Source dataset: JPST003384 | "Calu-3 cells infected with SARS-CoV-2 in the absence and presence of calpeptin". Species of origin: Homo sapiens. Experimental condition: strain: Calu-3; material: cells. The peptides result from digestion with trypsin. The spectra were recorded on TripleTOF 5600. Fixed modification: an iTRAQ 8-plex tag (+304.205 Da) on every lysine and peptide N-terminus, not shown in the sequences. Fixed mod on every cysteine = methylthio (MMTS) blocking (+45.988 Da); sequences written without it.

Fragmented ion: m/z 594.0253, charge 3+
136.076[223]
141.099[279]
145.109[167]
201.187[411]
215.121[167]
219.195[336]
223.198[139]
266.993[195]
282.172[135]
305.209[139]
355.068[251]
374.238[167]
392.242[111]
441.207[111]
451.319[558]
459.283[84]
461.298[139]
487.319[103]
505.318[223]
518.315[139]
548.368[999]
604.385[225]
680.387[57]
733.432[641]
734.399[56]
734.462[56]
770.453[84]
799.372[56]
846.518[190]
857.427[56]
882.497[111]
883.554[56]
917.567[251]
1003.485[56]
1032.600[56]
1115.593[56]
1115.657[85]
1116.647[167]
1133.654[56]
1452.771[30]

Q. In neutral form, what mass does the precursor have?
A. The calculation (m/z − 1.00728) × 3 returns 1779.054 Da.

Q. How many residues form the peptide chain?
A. Its length is 11 residues.

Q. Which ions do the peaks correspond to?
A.
| m/z | ion |
|---|---|
| 451.319 | y1 |
| 548.368 | y2 |
| 392.242 | b1 |
| 733.432 | b4 |
| 846.518 | b5 |
| 917.567 | b6 |
| 1032.600 | b7 |
| 1133.654 | b8 |
| 487.319 | b2-H2O |

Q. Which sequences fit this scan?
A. SLVEIADTVPK
Confidence: very high, 99%

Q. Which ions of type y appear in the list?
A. y1 and y2.

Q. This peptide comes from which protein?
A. Importin-5 (IPO5, O00410), residues 239 to 249; number of other genes with the same peptide: 1.